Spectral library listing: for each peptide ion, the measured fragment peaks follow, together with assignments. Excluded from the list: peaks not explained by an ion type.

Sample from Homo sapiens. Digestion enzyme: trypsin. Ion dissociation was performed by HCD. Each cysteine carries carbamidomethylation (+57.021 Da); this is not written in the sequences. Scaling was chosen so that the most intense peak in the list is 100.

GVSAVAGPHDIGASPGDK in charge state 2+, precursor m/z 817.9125
110.072 6 Imm-H
129.102 34 a2
147.113 31 y1
157.097 9 b2
226.119 19 b3-H2O
244.129 24 b3
258.145 6 int. VSA
270.109 8 int. PGD
297.156 63 b4-H2O
315.166 52 b4
319.162 7 y3
329.182 5 int. SAVA
386.240 24 a5
398.204 7 y4-H2O
414.235 27 b5
416.214 100 y4
457.277 9 a6
485.272 27 b6
503.247 32 y5
547.273 6 y11++
575.777 24 y12++
611.300 35 y13++
631.306 27 y7
660.830 9 y14++
696.349 27 y15++
739.867 57 y16++
744.387 20 y8
808.902 31 precursor-H2O++
1093.526 33 y11
1132.570 8 b13
1150.549 74 y12
1201.596 7 b14-H2O
1203.574 6 y13-H2O
1219.605 47 b14
1221.587 72 y13
1320.651 9 y14
Probability correct: 99%

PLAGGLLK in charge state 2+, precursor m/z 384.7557
129.103 18 y1-H2O
130.087 20 y1-NH3
147.114 28 y1
157.135 1 int. LA-CO
183.151 78 a2
185.130 1 int. LA
186.088 3 int. AGG
211.146 25 b2
228.136 6 int. GGL
242.151 3 int. LAG
242.188 5 y2-H2O
260.199 19 y2
282.183 5 b3
299.173 21 int. LAGG
341.223 4 int. GGLL
368.233 4 a5
373.282 3 y3
396.226 7 b5
430.306 4 y4
481.317 14 a6
487.327 16 y5
509.310 11 b6
558.365 100 y6
671.449 65 y7
Probability correct: 99%

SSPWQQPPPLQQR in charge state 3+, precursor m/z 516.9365
147.077 16 a2
159.092 3 Imm-W
167.118 2 int. PP-CO
175.072 16 b2
175.120 5 y1
195.113 3 int. PP
254.115 1 b3-H2O
256.146 9 int. PW-CO
257.125 6 int. QQ
284.140 24 int. PW
303.178 6 y2
315.146 6 int. WQ
321.191 3 y5++
369.718 10 y6++
412.199 26 int. PWQ
418.244 21 y7++
431.238 17 y3
440.195 1 b4-H2O
443.203 2 int. WQQ
458.207 3 b4
540.258 61 int. PWQQ
544.323 16 y4
586.265 3 b5
624.350 2 y5-NH3
637.312 10 int. PWQQP
641.375 100 y5
687.870 3 y11++
696.313 6 b6-H2O
714.322 12 b6
738.428 50 y6
811.378 3 b7
818.459 1 y7-NH3
835.481 39 y7
946.511 1 y8-NH3
963.542 4 y8
1091.608 2 y9
Probability correct: 99%

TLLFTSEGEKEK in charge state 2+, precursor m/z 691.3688
120.082 10 Imm-F
129.104 21 y1-H2O
130.088 4 y1-NH3
147.114 13 y1
187.146 96 a2
199.182 20 int. LL-CO
215.141 100 b2
227.178 4 int. LL
233.167 11 int. LF-CO
261.161 4 int. LF
276.158 3 y2
328.226 37 b3
344.201 4 int. LFT-H2O
362.210 3 int. LFT
404.255 14 y3
454.224 4 y8++
527.760 10 y9++
575.298 12 y10-H2O++
584.303 48 y10++
590.319 17 y5
640.851 4 y11++
682.370 3 precursor-H2O++
682.869 4 precursor-H2O++ isotope
719.359 15 y6
806.396 38 y7
889.433 11 y8-H2O
907.444 94 y8
1036.500 10 y9-H2O
1037.487 4 y9-NH3
1054.514 79 y9
1167.597 60 y10
Probability correct: 99%

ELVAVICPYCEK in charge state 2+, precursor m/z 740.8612
102.055 7 a1
129.102 9 y1-H2O
130.086 6 y1-NH3
136.076 30 Imm-Y
143.118 24 int. VA-CO
147.112 8 y1
171.112 26 int. VA
215.138 100 a2
225.123 9 b2-H2O
243.133 85 b2
274.122 6 int. IC
284.198 6 int. LVA
324.191 49 b3-H2O
342.202 48 b3
395.227 27 b4-H2O
413.238 38 b4
421.152 22 int. CPY
436.184 32 y3
512.305 7 b5
599.253 7 y4
696.300 84 y5
839.305 18 y6-NH3
856.327 43 y6
969.411 55 y7
1068.477 27 y8
1139.514 29 y9
Probability correct: 99%